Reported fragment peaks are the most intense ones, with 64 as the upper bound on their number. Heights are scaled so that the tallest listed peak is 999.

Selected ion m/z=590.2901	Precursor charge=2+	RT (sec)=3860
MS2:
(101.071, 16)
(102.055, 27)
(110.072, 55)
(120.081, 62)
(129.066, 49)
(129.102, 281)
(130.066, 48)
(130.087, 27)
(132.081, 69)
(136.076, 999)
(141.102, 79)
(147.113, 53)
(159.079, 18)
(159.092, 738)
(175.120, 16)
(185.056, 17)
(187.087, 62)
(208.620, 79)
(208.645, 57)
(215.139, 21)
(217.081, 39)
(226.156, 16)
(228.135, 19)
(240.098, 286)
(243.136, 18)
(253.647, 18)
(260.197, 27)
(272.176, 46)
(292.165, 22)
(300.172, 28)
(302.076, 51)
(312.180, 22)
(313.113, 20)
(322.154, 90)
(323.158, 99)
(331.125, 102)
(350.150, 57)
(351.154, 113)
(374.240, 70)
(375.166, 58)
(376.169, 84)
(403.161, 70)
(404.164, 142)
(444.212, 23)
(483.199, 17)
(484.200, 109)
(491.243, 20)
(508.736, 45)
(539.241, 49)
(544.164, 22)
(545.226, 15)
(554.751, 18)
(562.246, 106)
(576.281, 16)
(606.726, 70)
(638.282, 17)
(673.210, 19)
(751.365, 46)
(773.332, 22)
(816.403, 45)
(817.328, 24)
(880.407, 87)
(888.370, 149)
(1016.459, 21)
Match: LWELM[Oxidation]SAGEK, confident
Modifications: oxidation on M5 | Elemental formula: C52H82N12O17S | Calculated monoisotopic mass: 1178.5642 Da | Observed mass: 1178.566 Da
Annotation:
y1 147.113
y5 491.243
y6 638.282
y7 751.365
y8 880.407
b2 300.172
y1-H2O 129.102
y1-NH3 130.087
a2 272.176
immonium E 102.055
immonium W 159.092

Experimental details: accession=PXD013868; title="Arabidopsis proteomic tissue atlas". Taxon: Arabidopsis thaliana. Sample conditions: strain: Columbia-0; genotype: wild type. The digestion used trypsin. Acquired on Q Exactive HF with HCD.